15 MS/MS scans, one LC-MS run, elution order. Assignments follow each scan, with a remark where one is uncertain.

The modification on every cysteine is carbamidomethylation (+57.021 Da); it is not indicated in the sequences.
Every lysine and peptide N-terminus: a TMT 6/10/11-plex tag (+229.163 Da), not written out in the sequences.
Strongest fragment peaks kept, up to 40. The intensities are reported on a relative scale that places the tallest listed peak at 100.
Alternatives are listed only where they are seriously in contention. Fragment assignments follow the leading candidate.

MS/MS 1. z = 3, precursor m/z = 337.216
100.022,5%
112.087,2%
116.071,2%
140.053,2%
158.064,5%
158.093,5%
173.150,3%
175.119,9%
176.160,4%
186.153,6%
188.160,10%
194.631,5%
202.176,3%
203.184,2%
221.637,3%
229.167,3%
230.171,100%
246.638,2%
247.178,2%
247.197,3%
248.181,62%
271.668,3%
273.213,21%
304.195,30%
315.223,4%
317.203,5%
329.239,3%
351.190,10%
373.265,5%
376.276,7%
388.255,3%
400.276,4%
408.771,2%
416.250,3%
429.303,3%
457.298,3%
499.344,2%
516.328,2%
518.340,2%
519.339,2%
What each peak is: no ion series assigned
ID: not identified

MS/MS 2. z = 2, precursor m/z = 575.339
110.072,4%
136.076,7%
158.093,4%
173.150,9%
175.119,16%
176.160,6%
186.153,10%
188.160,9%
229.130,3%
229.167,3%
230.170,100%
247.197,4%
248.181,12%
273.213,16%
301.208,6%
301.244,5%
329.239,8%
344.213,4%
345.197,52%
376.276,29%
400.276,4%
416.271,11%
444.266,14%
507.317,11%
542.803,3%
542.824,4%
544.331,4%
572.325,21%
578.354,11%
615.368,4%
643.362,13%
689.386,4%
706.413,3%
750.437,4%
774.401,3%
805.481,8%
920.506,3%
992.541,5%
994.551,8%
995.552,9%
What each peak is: {"tag ion": 230.170, "a1": 273.213, "b1": 301.208, "y1": 376.276, "y2": 507.317, "a4": 544.331, "b4": 572.325, "y3": 578.354, "a5": 615.368, "b5": 643.362, "b6": 774.401}
ID: AAEAAMK (confidence 0.60)

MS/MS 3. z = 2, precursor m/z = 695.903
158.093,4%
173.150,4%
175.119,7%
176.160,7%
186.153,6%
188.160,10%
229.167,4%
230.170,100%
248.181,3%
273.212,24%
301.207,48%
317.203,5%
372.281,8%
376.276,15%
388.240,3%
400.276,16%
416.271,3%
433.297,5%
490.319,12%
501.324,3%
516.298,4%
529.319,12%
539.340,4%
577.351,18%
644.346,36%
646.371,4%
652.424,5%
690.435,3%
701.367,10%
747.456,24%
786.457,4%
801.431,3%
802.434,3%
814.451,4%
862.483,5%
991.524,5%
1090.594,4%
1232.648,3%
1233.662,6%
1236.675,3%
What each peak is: {"tag ion": 230.170, "a1": 273.212, "b1": 301.207, "a2": 372.281, "y1": 376.276, "b2": 400.276, "y2-17": 416.271, "y2": 433.297, "a3": 501.324, "b3": 529.319, "y7": 862.483, "y8": 991.524, "y9": 1090.594}
ID: AVEASSPSGK (confidence 0.80)

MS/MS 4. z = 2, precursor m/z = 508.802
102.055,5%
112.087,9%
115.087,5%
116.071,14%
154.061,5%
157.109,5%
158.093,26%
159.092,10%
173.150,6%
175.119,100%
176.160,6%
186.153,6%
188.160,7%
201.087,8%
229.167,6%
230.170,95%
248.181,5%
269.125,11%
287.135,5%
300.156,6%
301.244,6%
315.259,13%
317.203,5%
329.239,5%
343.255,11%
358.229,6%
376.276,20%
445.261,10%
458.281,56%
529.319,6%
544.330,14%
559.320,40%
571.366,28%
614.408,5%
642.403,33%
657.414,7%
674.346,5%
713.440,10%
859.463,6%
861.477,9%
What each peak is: {"immonium E": 102.055, "immonium R-17": 112.087, "y1-18": 157.109, "y1-17": 158.093, "y1": 175.119, "AE internal": 201.087, "tag ion": 230.170, "y2-17": 287.135, "DLA internal": 300.156, "a1": 315.259, "b1": 343.255, "b2": 458.281, "y5": 559.320, "b3": 571.366, "a4": 614.408, "b4": 642.403, "y6": 674.346, "b5": 713.440}
ID: IDLAAER (confidence 0.85); else LDLAAER (confidence 0.05)
Modifications: only the fixed ones
Monoisotopic mass: 1015.5865 Da
Order not shown by the fragments: none

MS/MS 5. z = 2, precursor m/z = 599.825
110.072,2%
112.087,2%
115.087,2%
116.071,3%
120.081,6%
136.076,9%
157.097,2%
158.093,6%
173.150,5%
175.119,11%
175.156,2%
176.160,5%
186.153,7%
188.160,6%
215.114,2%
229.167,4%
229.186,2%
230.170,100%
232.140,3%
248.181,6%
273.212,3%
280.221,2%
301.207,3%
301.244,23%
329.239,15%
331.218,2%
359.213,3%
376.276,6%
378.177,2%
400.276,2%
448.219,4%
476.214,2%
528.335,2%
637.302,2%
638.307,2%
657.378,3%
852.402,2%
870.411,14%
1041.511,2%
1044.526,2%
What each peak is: {"immonium R-17": 112.087, "immonium F": 120.081, "immonium Y": 136.076, "y1-17": 158.093, "y1": 175.119, "y2-17": 215.114, "tag ion": 230.170, "y2": 232.140, "a1": 301.244, "b1": 329.239, "y3-17": 378.177, "PSSGF internal": 476.214, "b5": 657.378, "y8-18": 852.402, "y8": 870.411}
ID: VPSSGFYGR (confidence 0.80)

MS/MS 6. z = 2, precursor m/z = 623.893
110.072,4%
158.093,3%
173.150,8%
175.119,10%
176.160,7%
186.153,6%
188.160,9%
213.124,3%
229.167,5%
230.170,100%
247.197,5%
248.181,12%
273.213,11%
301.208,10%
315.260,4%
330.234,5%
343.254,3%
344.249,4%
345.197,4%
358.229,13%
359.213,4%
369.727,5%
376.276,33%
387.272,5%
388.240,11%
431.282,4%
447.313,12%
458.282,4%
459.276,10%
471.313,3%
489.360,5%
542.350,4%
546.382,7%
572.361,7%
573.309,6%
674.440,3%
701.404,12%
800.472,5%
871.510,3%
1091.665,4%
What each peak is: {"tag ion": 230.170, "a1": 273.213, "b1": 301.208, "y1": 376.276, "b2": 388.240, "a3": 431.282, "y2": 447.313, "b3": 459.276, "y3": 546.382, "b4": 572.361, "b5": 701.404, "b6": 800.472, "b7": 871.510}
ID: ASALEVAK (confidence 0.95)
Modifications: only the fixed ones
Monoisotopic mass: 1245.7698 Da
Order not shown by the fragments: none

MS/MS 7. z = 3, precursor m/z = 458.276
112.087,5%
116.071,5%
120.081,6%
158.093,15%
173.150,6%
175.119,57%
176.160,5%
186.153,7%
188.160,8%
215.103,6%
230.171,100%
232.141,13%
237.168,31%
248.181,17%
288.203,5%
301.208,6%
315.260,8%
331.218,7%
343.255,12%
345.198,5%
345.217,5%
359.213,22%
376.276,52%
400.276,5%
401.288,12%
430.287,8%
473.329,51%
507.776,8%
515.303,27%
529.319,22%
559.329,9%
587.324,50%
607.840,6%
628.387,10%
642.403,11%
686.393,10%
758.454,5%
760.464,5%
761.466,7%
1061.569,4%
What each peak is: {"tag ion": 230.171, "y2^2": 237.168, "a1": 331.218, "b1": 359.213, "y1": 376.276, "a2": 430.287, "y2": 473.329, "a3": 559.329, "b3": 587.324, "b4": 686.393}
ID: EVEVVDPK (confidence 0.80)

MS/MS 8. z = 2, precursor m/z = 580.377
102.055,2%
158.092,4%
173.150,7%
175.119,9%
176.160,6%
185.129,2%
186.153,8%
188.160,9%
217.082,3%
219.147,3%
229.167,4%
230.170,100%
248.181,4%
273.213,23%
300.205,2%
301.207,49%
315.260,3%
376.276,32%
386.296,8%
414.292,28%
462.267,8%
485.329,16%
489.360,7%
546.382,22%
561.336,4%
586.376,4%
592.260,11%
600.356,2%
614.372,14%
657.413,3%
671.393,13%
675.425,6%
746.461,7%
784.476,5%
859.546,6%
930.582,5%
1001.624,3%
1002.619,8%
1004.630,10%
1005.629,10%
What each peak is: {"immonium E": 102.055, "LA internal": 185.129, "tag ion": 230.170, "a1": 273.213, "b1": 301.207, "y1": 376.276, "a2": 386.296, "b2": 414.292, "b3": 485.329, "y2": 489.360, "y3": 546.382, "a4": 586.376, "b4": 614.372, "y4-18": 657.413, "b5": 671.393, "y4": 675.425, "y5": 746.461, "b6": 784.476, "y6": 859.546}
ID: ALAEGLK (confidence 0.90)
Modifications: only the fixed ones
Monoisotopic mass: 1158.7378 Da
Order not shown by the fragments: none

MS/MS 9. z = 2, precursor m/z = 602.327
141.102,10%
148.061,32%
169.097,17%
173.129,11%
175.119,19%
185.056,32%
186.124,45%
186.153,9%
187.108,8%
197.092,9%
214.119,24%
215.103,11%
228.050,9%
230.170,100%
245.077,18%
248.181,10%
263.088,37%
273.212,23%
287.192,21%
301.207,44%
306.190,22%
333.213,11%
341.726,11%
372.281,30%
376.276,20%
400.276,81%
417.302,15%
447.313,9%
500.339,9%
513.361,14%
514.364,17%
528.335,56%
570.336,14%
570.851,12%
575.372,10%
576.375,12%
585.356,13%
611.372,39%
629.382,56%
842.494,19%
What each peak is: {"y1": 148.061, "VN-28 internal": 186.124, "VD-28 internal": 187.108, "VN internal": 214.119, "VD internal": 215.103, "tag ion": 230.170, "y2-18": 245.077, "y2": 263.088, "b1": 287.192, "a2": 372.281, "b2": 400.276, "a3": 500.339, "b3": 528.335, "b4-18": 611.372, "b4": 629.382, "b6": 842.494}
ID: GLQTVNVDE (confidence 0.95)
Modifications: only the fixed ones
Monoisotopic mass: 1202.6346 Da
Order not shown by the fragments: V5-N6

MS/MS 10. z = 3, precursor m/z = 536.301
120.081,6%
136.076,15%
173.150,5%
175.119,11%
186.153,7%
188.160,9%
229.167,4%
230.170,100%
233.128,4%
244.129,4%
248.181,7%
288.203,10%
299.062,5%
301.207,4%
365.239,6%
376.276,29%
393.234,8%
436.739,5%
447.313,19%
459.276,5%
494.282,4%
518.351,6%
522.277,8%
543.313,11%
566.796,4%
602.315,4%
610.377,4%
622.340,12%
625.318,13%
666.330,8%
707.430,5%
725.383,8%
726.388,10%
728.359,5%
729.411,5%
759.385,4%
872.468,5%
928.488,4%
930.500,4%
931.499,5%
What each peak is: no ion series assigned
ID: no reliable match

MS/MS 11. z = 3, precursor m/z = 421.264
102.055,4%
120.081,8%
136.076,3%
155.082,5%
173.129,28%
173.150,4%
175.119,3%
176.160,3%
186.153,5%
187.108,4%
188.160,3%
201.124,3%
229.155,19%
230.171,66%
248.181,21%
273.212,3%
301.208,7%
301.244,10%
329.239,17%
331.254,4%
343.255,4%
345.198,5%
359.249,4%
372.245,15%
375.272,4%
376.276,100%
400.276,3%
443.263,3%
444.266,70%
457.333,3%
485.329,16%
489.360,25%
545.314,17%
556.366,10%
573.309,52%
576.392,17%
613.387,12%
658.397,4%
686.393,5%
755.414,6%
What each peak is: {"immonium E": 102.055, "LS-28 internal": 173.129, "LS internal": 201.124, "tag ion": 230.171, "a1": 301.244, "b1": 329.239, "y1-17": 359.249, "y1": 376.276, "b2": 444.266, "y2": 489.360, "a3": 545.314, "b3": 573.309, "y3": 576.392, "a4": 658.397, "b4": 686.393, "b5-18": 755.414}
ID: VDELSLK (confidence 0.95)
Modifications: only the fixed ones
Monoisotopic mass: 1260.7695 Da
Order not shown by the fragments: none

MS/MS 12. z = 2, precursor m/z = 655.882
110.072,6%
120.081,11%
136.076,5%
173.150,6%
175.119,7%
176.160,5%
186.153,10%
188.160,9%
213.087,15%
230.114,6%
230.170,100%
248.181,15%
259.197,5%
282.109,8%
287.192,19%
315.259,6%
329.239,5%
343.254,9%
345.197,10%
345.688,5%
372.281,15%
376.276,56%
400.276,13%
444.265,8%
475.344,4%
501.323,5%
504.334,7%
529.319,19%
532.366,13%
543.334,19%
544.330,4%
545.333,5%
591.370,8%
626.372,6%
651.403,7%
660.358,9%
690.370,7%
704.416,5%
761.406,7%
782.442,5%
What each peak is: no ion series assigned
ID: none found

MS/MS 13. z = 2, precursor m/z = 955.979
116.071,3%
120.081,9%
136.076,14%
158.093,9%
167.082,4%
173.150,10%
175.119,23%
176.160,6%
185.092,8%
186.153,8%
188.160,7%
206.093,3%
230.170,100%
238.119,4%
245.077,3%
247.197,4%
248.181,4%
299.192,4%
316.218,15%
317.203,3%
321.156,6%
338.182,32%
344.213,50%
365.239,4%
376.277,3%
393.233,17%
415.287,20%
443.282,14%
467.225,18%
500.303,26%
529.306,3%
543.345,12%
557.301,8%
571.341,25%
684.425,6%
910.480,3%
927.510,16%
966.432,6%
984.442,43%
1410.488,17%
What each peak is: {"immonium F": 120.081, "immonium Y": 136.076, "y1-17": 158.093, "PS-18 internal": 167.082, "y1": 175.119, "PS internal": 185.092, "tag ion": 230.170, "DE internal": 245.077, "a1": 316.218, "y2-17": 321.156, "y2": 338.182, "b1": 344.213, "a2": 415.287, "b2": 443.282, "y3": 467.225, "b3": 500.303, "a4": 543.345, "b4": 571.341, "b5": 684.425, "b7-17": 910.480, "b7": 927.510, "y8-18": 966.432, "y8": 984.442}
ID: NVGALQDPSAFDEYR (confidence 0.99)
Modifications: only the fixed ones
Monoisotopic mass: 1909.9373 Da
Order not shown by the fragments: Q6-D7, P8-D12

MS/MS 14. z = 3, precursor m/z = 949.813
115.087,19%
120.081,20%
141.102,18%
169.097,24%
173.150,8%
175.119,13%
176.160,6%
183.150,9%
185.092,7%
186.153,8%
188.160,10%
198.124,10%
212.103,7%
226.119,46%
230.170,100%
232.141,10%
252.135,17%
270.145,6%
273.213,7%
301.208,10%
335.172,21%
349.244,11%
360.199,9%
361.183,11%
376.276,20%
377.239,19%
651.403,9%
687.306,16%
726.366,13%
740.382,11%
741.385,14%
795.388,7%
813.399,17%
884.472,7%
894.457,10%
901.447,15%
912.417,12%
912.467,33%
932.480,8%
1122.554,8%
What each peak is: {"immonium F": 120.081, "y1": 175.119, "tag ion": 230.170, "y2": 232.141, "PAT-18 internal": 252.135, "PAT internal": 270.145, "a1": 273.213, "b1": 301.208, "y3": 361.183, "y6": 687.306, "b4": 726.366, "b5-18": 795.388, "b5": 813.399, "a6": 884.472, "b6-18": 894.457, "y8": 912.417, "b6": 912.467, "y10": 1122.554}
ID: AYFDSVPATTAFPQPLPQPNDEGR (confidence 0.90)
Modifications: only the fixed ones
Monoisotopic mass: 2846.4078 Da
Order not shown by the fragments: Y2-D4, P7-Q14, P15-L16, P17-Q18, P19-D21

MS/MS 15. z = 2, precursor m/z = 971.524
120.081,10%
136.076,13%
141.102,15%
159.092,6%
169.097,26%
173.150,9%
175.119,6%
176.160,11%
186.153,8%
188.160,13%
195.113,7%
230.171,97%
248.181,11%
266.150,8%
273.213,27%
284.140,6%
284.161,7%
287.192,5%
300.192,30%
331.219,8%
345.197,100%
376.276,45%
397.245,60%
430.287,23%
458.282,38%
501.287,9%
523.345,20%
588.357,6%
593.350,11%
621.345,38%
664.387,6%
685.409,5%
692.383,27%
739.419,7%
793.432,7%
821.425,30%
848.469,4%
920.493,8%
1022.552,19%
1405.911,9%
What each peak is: {"immonium F": 120.081, "immonium Y": 136.076, "immonium W": 159.092, "tag ion": 230.171, "PW internal": 284.140, "b1": 345.197, "y1": 376.276, "a2": 430.287, "b2": 458.282, "y2": 523.345, "a3": 593.350, "b3": 621.345, "a4": 664.387, "b4": 692.383, "y4": 739.419, "a5": 793.432, "b5": 821.425, "b6": 920.493, "y6": 1022.552}
ID: DIYAEVPWSEFK (confidence 0.99)
Modifications: only the fixed ones
Monoisotopic mass: 1941.0290 Da
Order not shown by the fragments: P7-W8, S9-E10

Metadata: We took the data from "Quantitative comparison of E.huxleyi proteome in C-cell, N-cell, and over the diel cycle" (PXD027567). Organism of origin: Emiliania huxleyi. Protease: trypsin. Instrument = Q Exactive HF; fragmentation = HCD.